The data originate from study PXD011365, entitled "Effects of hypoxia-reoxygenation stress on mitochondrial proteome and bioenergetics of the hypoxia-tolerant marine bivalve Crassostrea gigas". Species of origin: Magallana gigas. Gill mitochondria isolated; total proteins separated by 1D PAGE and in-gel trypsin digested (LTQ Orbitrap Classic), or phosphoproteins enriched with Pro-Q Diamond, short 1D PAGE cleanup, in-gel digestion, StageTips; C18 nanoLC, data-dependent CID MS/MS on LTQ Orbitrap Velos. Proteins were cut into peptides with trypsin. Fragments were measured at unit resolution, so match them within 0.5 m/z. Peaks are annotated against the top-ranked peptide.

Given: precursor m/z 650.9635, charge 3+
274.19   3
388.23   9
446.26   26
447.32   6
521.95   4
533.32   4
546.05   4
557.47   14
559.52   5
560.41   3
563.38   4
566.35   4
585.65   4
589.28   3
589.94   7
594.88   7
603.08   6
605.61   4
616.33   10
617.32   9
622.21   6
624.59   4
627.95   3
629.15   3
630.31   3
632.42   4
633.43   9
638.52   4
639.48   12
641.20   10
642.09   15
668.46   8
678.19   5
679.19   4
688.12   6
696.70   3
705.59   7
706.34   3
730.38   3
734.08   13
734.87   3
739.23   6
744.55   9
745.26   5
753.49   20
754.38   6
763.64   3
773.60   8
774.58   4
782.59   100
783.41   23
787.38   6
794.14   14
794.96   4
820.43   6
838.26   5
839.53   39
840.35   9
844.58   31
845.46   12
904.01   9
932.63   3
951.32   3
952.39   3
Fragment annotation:
446.26	y4
616.33	y6 +GL
820.43	y8 +GF
589.28	y11 2+ +HGY
734.08	y14 2+ +GTM
782.59	y15 2+ +P
839.53	y16 2+ +N
904.01	y17 2+ +E
932.63	y18 2+ +G
274.19	b3 +SGE
388.23	b4 +N
566.35	b11 2+
594.88	b12 2+ +G
753.49	b15 2+ +FGL
557.47	b11-H2O 2+
744.55	b15-H2O 2+
447.32	y4 M+1
Likeliest peptide: SGENPGTMHGYGFGLPSSR
Est. probability: 99%
Monoisotopic mass: 1949.8690 Da | Error: -0.2 ppm | Intensity explained: 48% | Protein match: Protein-serine/threonine kinase (CGI_10025674, K1RCK5) | Protein positions: 359-377 | Taxon: Magallana gigas | Neutral mass: 1949.869 Da | Residues the ladder does not order: G6-M8, H9-Y11, G14-L15, P16-R19